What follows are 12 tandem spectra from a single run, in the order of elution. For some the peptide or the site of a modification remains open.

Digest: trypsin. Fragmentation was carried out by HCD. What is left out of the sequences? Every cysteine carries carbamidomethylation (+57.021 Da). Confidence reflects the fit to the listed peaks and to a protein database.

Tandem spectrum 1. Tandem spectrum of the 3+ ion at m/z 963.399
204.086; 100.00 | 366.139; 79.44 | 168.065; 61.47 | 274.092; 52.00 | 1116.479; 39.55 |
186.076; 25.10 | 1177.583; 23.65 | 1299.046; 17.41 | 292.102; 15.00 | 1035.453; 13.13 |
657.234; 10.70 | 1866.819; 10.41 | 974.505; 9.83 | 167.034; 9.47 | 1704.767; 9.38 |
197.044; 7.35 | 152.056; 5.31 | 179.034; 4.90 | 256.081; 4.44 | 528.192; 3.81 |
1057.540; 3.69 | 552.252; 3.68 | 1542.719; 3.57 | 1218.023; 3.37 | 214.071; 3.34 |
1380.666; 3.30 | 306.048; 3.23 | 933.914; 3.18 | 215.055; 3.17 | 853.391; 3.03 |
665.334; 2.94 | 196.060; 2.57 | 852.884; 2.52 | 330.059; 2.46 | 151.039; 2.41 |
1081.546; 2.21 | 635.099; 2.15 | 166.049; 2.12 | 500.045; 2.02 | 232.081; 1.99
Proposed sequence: N[Glycan:HexNAc4Hex5NeuAc1]QTHAIYK
Conf.: probable
PTMs: an N-glycan of composition HexNAc4Hex5NeuAc1 on N1
Theoretical neutral mass: 2887.1752 Da
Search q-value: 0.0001
Ion assignments: 168.065 (HexNAc-2H2O oxonium), 186.076 (HexNAc-H2O oxonium), 204.086 (HexNAc oxonium), 274.092 (NeuAc-H2O oxonium), 292.102 (NeuAc oxonium), 366.139 (HexHexNAc oxonium), 528.192 (Hex2HexNAc oxonium), 552.252 (b5), 657.234 (HexHexNAcNeuAc oxonium), 665.334 (b6), 852.884 (Y4 2+), 853.391 (Y4 2+ isotope), 933.914 (Y5 2+), 974.505 (Y0), 1177.583 (Y1), 1380.666 (Y2), 1542.719 (Y3), 1704.767 (Y4), 1866.819 (Y5)

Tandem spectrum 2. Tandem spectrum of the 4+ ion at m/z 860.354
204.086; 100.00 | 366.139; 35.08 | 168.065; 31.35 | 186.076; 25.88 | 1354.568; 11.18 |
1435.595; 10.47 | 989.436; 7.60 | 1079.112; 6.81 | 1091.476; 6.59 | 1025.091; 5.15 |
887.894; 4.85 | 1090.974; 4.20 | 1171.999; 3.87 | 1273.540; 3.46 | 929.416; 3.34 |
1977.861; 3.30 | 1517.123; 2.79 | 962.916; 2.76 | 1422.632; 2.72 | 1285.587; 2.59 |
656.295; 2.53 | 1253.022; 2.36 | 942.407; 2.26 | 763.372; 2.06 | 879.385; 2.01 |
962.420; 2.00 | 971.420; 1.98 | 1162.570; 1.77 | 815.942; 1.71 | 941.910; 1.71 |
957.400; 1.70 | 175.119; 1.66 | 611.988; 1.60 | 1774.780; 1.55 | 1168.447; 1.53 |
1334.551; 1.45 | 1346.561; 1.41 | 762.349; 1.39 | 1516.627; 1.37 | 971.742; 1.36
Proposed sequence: N[Glycan:HexNAc5Hex4]HTHGACLVECPSHR
Conf.: probable
PTMs: an N-glycan of composition HexNAc5Hex4 on N1
Theoretical neutral mass: 3437.3869 Da
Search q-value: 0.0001
Ion assignments: 168.065 (HexNAc-2H2O oxonium), 175.119 (y1), 186.076 (HexNAc-H2O oxonium), 204.086 (HexNAc oxonium), 366.139 (HexHexNAc oxonium), 656.295 (y5), 762.349 (y13 2+), 887.894 (Y0 2+), 989.436 (Y1 2+), 1090.974 (Y2 2+), 1091.476 (Y2 2+ isotope), 1171.999 (Y3 2+), 1253.022 (Y4 2+), 1285.587 (y11), 1422.632 (y12), 1774.780 (Y0), 1977.861 (Y1)

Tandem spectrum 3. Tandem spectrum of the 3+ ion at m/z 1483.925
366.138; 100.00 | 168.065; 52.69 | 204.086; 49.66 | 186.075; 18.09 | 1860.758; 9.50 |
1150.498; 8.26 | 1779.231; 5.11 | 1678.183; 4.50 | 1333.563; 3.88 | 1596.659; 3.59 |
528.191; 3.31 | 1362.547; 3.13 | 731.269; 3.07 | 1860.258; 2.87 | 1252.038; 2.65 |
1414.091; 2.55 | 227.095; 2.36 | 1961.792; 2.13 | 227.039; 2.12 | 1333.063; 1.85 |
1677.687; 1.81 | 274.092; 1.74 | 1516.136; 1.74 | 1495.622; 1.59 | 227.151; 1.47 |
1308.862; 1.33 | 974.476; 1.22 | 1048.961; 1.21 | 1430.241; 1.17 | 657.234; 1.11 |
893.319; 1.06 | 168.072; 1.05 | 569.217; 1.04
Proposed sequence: not identified

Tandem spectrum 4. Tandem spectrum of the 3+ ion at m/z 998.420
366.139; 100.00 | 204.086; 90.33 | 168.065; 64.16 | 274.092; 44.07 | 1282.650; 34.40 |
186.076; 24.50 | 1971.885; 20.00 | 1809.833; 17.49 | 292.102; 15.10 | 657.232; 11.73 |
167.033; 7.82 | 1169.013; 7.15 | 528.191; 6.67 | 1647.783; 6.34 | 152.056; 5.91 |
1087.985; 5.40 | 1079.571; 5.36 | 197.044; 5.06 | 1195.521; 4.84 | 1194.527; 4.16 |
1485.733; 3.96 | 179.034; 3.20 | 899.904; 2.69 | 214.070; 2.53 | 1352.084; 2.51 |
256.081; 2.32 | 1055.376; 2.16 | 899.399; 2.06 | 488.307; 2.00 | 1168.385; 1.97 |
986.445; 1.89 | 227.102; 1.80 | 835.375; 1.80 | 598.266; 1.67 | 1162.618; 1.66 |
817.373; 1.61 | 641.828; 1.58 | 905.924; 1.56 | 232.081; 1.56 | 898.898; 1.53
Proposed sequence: not identified

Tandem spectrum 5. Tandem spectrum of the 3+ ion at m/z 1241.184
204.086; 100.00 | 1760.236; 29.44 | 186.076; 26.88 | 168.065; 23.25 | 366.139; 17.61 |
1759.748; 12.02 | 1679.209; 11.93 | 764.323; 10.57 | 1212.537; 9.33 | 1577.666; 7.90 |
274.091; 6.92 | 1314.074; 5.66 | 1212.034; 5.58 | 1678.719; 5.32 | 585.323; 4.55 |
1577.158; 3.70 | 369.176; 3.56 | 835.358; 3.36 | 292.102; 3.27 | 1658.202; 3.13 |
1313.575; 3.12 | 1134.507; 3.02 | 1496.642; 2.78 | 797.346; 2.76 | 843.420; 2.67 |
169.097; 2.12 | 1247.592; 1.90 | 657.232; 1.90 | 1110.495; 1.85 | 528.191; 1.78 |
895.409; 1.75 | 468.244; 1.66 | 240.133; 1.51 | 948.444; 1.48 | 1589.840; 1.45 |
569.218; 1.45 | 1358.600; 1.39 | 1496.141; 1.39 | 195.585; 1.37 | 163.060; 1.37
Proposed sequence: GDHNDSYALLGELAPCGSTDK with an N-glycan of about 1502 Da, composition not settled
Conf.: probable
Ion assignments: 168.065 (HexNAc-2H2O oxonium), 169.097 (int AP), 186.076 (HexNAc-H2O oxonium), 204.086 (HexNAc oxonium), 292.102 (b3-H2O), 366.139 (HexHexNAc oxonium), 528.191 (Hex2HexNAc oxonium), 764.323 (y7), 835.358 (y8), 948.444 (y9), 1110.495 (Y0 2+), 1134.507 (y11), 1212.034 (Y1 2+), 1212.537 (Y1 2+ isotope), 1247.592 (y12), 1313.575 (Y2 2+), 1314.074 (Y2 2+ isotope)

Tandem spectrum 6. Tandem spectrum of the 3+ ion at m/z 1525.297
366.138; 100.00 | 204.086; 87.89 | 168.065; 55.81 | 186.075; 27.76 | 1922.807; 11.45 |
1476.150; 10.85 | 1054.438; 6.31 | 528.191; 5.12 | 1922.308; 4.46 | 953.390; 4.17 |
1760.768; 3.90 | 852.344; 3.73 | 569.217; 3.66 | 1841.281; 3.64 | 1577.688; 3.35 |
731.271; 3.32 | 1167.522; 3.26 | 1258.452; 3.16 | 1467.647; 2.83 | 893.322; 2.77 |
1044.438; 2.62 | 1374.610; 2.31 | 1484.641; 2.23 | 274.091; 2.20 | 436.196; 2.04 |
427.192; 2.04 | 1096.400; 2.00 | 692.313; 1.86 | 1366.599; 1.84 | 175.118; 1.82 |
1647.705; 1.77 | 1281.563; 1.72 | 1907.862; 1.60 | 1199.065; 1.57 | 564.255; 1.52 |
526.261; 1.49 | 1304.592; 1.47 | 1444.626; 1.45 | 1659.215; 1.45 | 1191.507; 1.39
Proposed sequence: DVGSCPNSQVFLYN[Glycan:HexNAc5Hex5]LTTCQQTCR
Conf.: probable
PTMs: an N-glycan of composition HexNAc5Hex5 on N14
Theoretical neutral mass: 4572.8712 Da
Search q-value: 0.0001
Ion assignments: 168.065 (HexNAc-2H2O oxonium), 175.118 (y1), 186.075 (HexNAc-H2O oxonium), 204.086 (HexNAc oxonium), 366.138 (HexHexNAc oxonium), 427.192 (int PNSQ), 436.196 (y3), 526.261 (int PNSQV), 528.191 (Hex2HexNAc oxonium), 564.255 (y4), 692.313 (y5), 852.344 (y6), 953.390 (y7), 1044.438 (b10), 1054.438 (y8), 1167.522 (y9), 1191.507 (b11), 1281.563 (y10), 1304.592 (b12), 1374.610 (Y0 2+), 1444.626 (y11), 1467.647 (b13), 1476.150 (Y1 2+), 1577.688 (Y2 2+)

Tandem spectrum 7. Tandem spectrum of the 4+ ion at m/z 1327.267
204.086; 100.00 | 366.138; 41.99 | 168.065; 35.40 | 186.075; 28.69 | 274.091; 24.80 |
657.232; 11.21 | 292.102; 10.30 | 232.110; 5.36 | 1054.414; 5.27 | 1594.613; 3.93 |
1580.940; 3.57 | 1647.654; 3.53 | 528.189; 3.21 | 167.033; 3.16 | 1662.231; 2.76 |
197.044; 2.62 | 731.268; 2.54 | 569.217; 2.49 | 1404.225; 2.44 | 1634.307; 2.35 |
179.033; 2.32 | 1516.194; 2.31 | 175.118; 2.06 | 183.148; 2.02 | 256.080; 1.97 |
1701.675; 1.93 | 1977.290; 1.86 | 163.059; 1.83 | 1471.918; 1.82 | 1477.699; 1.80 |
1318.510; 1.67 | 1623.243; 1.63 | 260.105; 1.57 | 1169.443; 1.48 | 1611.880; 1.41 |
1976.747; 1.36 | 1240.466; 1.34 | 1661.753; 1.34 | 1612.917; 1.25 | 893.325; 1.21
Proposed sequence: none found

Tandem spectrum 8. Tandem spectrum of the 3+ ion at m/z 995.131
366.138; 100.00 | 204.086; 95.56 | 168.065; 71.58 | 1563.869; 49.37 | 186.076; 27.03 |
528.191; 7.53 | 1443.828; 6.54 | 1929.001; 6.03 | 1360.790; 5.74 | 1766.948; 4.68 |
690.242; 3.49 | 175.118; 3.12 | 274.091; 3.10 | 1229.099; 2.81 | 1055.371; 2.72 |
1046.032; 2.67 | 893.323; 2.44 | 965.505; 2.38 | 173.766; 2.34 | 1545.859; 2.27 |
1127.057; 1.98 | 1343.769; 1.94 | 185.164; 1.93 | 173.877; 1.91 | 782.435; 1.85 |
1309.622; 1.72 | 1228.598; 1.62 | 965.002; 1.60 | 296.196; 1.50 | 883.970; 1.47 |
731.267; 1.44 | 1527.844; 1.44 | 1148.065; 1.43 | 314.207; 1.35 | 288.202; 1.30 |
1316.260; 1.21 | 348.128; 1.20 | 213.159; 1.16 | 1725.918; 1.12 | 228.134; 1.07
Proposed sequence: VITVQVAN[Glycan:HexNAc4Hex5]FTLR
Conf.: probable
PTMs: an N-glycan of composition HexNAc4Hex5 on N8
Theoretical neutral mass: 2982.3690 Da
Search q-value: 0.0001
Ion assignments: 168.065 (HexNAc-2H2O oxonium), 175.118 (y1), 185.164 (a2), 186.076 (HexNAc-H2O oxonium), 204.086 (HexNAc oxonium), 213.159 (b2), 228.134 (int VQ), 288.202 (y2), 296.196 (b3-H2O), 314.207 (b3), 366.138 (HexHexNAc oxonium), 528.191 (Hex2HexNAc oxonium), 782.435 (Y1 2+), 883.970 (Y2 2+), 965.002 (Y3 2+), 965.505 (Y3 2+ isotope), 1046.032 (Y4 2+), 1127.057 (Y5 2+), 1360.790 (Y0), 1563.869 (Y1), 1766.948 (Y2), 1929.001 (Y3)

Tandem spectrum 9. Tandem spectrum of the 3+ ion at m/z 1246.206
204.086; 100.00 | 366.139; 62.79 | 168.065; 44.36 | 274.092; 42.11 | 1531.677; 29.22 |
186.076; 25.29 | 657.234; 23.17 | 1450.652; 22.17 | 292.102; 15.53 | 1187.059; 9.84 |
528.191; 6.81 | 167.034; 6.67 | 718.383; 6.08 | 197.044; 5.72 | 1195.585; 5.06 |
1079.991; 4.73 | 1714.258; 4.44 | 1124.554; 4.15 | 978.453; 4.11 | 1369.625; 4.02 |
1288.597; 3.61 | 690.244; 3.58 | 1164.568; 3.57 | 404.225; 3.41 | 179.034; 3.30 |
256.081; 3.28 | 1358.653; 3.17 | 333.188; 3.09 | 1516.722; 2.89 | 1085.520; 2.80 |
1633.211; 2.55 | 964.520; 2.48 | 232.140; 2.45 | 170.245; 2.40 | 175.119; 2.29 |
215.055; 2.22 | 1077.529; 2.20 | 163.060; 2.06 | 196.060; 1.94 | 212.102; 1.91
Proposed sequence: ITPNNNGTYACFVSNLATGR plus an N-glycan near 1566 Da; its composition is open, taking the precursor as the M+1 isotope peak
Conf.: probable
Ion assignments: 168.065 (HexNAc-2H2O oxonium), 175.119 (y1), 186.076 (HexNAc-H2O oxonium), 204.086 (HexNAc oxonium), 212.102 (int PN), 232.140 (y2), 333.188 (y3), 366.139 (HexHexNAc oxonium), 404.225 (y4), 528.191 (Hex2HexNAc oxonium), 718.383 (y7), 964.520 (y9), 978.453 (y18 2+), 1085.520 (Y0 2+), 1124.554 (y10), 1187.059 (Y1 2+), 1195.585 (y11), 1288.597 (Y2 2+), 1358.653 (y12), 1369.625 (Y3 2+), 1450.652 (Y4 2+), 1516.722 (y14), 1531.677 (Y5 2+)

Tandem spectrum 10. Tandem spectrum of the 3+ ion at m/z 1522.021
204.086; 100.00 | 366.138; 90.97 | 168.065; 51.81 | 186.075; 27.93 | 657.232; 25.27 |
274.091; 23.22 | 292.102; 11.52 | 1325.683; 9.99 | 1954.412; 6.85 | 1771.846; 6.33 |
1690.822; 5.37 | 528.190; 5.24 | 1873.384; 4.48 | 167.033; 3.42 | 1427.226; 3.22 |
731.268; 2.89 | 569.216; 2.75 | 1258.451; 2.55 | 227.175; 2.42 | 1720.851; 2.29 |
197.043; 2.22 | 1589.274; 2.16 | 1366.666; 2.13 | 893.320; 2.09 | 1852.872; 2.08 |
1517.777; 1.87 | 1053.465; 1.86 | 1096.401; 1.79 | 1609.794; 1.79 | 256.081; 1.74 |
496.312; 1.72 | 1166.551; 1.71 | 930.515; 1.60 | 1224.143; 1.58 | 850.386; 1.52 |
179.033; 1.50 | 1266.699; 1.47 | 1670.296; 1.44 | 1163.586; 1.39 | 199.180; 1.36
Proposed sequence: no peptide assigned

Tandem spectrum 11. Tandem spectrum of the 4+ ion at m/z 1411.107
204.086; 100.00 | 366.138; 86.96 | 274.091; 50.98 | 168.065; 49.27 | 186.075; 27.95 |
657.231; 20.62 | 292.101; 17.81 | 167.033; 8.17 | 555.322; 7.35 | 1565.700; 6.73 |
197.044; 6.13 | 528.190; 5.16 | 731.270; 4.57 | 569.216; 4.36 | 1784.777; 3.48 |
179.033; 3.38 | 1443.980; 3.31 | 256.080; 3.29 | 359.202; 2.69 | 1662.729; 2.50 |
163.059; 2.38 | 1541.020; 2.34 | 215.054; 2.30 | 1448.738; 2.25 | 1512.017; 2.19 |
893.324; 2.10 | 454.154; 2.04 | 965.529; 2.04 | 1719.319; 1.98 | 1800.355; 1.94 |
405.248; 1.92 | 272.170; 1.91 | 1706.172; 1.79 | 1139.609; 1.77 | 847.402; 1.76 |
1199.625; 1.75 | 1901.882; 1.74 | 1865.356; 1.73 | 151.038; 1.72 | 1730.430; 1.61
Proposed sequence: no peptide assigned

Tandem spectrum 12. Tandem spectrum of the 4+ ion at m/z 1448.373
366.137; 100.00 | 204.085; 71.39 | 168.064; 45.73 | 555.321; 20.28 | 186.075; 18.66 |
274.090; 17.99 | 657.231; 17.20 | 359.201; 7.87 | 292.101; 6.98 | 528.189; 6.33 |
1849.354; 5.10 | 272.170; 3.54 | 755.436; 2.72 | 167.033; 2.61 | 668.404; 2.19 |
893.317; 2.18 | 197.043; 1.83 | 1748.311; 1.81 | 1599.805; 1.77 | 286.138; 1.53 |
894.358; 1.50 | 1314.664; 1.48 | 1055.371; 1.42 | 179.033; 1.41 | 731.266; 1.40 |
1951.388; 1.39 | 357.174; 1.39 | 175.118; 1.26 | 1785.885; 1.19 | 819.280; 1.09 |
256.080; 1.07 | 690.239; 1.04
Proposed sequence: none found